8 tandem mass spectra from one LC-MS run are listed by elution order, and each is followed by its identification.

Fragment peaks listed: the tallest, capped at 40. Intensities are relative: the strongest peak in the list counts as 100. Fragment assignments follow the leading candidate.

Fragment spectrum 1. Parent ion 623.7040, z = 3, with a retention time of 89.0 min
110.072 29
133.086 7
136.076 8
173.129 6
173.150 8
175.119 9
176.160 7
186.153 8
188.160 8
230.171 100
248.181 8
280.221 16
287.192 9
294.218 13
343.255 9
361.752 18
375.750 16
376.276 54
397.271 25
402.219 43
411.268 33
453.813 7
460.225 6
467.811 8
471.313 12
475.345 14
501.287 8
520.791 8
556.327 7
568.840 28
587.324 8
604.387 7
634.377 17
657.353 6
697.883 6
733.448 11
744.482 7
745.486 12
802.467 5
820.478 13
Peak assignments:
y(1) +K[+229.1629] 376.276
y(2) +V 475.345
y(3) +E 604.387
b(1)^2 +[+229.1629]-K[+229.1629] 294.218
b(2)^2 +Y 375.750
b(3)^2 +A 411.268
b(4)^2 +L 467.811
b(6)^2 +SD 568.840
b(8)^2 +EE 697.883
imm Y 136.076
tag ion 230.171
Proposed peptide: [+229.1629]-K[+229.1629]YALSDEEVK[+229.1629]
Confidence: confident
Error: +2.0 ppm
Explained intensity: 46%
Neutral mass: 1868.090 Da
Stretches of unproven order: S5-D6

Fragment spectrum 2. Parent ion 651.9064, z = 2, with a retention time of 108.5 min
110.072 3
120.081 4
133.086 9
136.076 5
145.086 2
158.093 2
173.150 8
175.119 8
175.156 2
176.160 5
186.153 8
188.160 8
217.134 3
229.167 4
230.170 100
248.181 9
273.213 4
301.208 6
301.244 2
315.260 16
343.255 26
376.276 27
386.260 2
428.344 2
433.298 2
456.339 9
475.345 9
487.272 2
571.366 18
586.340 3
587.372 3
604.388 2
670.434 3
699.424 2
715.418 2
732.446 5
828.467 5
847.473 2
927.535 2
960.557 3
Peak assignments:
y(1) +K[+229.1629] 376.276
y(2) +V 475.345
y(3) +E 604.388
y(4) +Q 732.446
y(5) +D 847.473
y(6) +L 960.557
b(1) +[+229.1629]-L 343.255
b(2) +L 456.339
b(3) +D 571.366
b(4) +Q 699.424
b(5) +E 828.467
b(6) +V 927.535
y(4)-NH3 715.418
a(1) 315.260
a(2) 428.344
tag ion 230.170
Proposed peptide: [+229.1629]-LLDQEVK[+229.1629]
Confidence: confident
Error: +1.7 ppm
Explained intensity: 68%
Neutral mass: 1301.798 Da
Stretches of unproven order: none

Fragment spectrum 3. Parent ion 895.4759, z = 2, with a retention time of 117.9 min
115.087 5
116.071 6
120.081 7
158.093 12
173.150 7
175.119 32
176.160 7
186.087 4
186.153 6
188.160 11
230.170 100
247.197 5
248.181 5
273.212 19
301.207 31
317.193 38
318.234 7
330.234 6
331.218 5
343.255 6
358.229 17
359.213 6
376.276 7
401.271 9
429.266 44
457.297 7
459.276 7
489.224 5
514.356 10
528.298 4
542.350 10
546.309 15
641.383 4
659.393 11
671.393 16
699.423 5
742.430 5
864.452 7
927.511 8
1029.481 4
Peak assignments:
y(1) +R 175.119
y(3) +AA 317.193
b(1) +[+229.1629]-A 301.207
b(2) +Q 429.266
b(3) +I 542.350
b(4) +E 671.393
b(5) +A 742.430
b(7) +GQ 927.511
y(1)-NH3 158.093
a(1) 273.212
a(2) 401.271
a(3) 514.356
int. GQ 186.087
imm F 120.081
tag ion 230.170
Proposed peptide: [+229.1629]-AQIEAGQVNFADAAR
Confidence: confident
Error: +2.8 ppm
Explained intensity: 67%
Neutral mass: 1788.937 Da
Stretches of unproven order: G6-Q7, V8-D12

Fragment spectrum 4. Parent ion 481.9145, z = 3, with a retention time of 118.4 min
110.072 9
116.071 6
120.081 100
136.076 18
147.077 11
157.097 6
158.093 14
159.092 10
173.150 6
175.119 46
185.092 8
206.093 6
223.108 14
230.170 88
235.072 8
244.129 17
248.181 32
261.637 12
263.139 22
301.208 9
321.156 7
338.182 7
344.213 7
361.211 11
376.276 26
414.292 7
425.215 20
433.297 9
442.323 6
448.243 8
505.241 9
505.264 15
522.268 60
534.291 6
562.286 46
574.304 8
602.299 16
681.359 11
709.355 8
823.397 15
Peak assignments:
y(1) +R 175.119
y(2) +Y 338.182
y(3) +S 425.215
y(4) +P 522.268
y(4)^2 261.637
b(1) +[+229.1629]-M 361.211
b(2) +S 448.243
b(3) +G 505.264
b(4) +G 562.286
b(5) +F 709.355
b(6) +N 823.397
y(1)-NH3 158.093
y(2)-NH3 321.156
y(4)-NH3 505.241
a(4) 534.291
a(5) 681.359
int. PS-CO 157.097
int. PS 185.092
imm F 120.081
imm Y 136.076
tag ion 230.170
Proposed peptide: [+229.1629]-MSGGFNVPSYR
Confidence: confident
Error: +2.6 ppm
Explained intensity: 69%
Neutral mass: 1442.722 Da
Stretches of unproven order: none

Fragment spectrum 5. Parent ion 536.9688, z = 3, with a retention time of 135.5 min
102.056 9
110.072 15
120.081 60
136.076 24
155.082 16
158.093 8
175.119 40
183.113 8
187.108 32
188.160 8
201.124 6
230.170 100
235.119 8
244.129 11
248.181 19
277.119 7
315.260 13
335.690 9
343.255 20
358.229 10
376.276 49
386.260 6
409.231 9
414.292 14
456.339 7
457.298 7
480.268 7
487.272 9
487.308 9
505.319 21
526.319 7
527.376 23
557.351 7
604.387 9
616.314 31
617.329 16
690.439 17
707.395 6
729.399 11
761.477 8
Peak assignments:
y(1) +K[+229.1629] 376.276
y(2) +E 505.319
y(3) +V 604.387
b(1) +[+229.1629]-Q 358.229
b(2) +E 487.272
b(3) +E 616.314
b(4) +I 729.399
y(2)-H2O 487.308
y(8)-H2O^2 617.329
imm E 102.056
imm F 120.081
tag ion 230.170
Proposed peptide: [+229.1629]-QEEIFEVEK[+229.1629]
Confidence: confident
Error: +2.1 ppm
Explained intensity: 48%
Neutral mass: 1607.885 Da
Stretches of unproven order: F5-E6
Looks chimeric with: [+229.1629]-LALYAAAGGIAPHR, 3+, precursor 537.32. Ions: y(1) 175.119, y(3) 409.231, b(2) 414.292, y(4) 480.268, b(3) 527.376, b(4) 690.439, y(7) 707.395, b(5) 761.477

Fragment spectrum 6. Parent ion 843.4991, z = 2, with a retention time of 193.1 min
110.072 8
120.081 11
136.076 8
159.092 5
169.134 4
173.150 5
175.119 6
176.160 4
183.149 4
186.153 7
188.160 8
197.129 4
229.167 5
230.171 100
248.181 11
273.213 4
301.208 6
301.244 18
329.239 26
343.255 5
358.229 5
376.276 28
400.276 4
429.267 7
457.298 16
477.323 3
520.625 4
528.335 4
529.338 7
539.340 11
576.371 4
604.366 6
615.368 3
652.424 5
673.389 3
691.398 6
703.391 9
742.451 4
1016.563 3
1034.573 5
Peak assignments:
y(1) +K[+229.1629] 376.276
y(2) +Y 539.340
y(3) +I 652.424
b(1) +[+229.1629]-V 329.239
b(2) +Q 457.298
b(3) +F 604.366
b(4) +S 691.398
b(7) +LTE 1034.573
b(4)-H2O 673.389
b(7)-H2O 1016.563
a(1) 301.244
a(3) 576.371
imm F 120.081
imm Y 136.076
tag ion 230.171
Proposed peptide: [+229.1629]-VQFSLTEIYK[+229.1629]
Confidence: confident
Error: +1.8 ppm
Explained intensity: 65%
Neutral mass: 1684.984 Da
Stretches of unproven order: L5-E7

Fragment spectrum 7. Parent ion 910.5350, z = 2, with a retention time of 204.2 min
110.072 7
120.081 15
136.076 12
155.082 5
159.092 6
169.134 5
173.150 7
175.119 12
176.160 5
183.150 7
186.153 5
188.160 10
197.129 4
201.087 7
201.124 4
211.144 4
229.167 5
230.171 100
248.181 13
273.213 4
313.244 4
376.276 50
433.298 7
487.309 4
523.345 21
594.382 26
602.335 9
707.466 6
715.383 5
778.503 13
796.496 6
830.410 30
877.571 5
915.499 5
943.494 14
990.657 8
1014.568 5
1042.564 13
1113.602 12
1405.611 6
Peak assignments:
y(1) +K[+229.1629] 376.276
y(2) +F 523.345
y(3) +A 594.382
y(4) +I 707.466
y(5) +A 778.503
y(6) +V 877.571
y(7) +L 990.657
y(10)^2 +EK[+229.1629]D 796.496
b(4) 715.383
b(5) +D 830.410
b(6) +L 943.494
b(7) +V 1042.564
b(8) +A 1113.602
a(2) 201.087
a(6) 915.499
a(7) 1014.568
int. EK[+229.1629] 487.309
int. DEK[+229.1629] 602.335
imm F 120.081
tag ion 230.171
Proposed peptide: [+42.0106]-ADEK[+229.1629]DLVAIAFK[+229.1629]
Confidence: confident
Error: +3.2 ppm
Explained intensity: 73%
Neutral mass: 1819.055 Da
Stretches of unproven order: A1-D2, E3-K4

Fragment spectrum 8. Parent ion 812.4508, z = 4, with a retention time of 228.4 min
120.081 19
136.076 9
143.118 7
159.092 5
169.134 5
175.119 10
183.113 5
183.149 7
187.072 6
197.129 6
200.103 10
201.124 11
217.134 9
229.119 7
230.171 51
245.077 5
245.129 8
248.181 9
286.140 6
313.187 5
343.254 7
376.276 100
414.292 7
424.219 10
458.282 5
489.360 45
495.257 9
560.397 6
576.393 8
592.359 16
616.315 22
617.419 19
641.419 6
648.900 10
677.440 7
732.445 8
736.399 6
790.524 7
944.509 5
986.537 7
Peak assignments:
y(1) +K[+229.1629] 376.276
y(2) +L 489.360
y(3) +A 560.397
y(4) +G 617.419
y(5) +D 732.445
b(4) 616.315
b(7)^2 +PIK[+229.1629] 592.359
b(8)^2 +L 648.900
b(13)^2 944.509
y(13)-NH3^2 736.399
int. AD 187.072
int. LD-CO 201.124
int. LD 229.119
int. DE 245.077
int. GLD 286.140
imm F 120.081
tag ion 230.171
Proposed peptide: [+229.1629]-AEADPIK[+229.1629]LFEADEAASGLDLDGALK[+229.1629]
Confidence: probable
Error: +3.1 ppm
Explained intensity: 67%
Neutral mass: 3245.774 Da
Stretches of unproven order: A1-D4, P5-K7, F9-E13, A14-L20

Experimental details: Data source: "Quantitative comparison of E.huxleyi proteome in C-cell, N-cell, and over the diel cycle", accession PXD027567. The origin of the sample is Emiliania huxleyi. For digestion, trypsin was used. How were the spectra acquired? On Q Exactive HF, using HCD.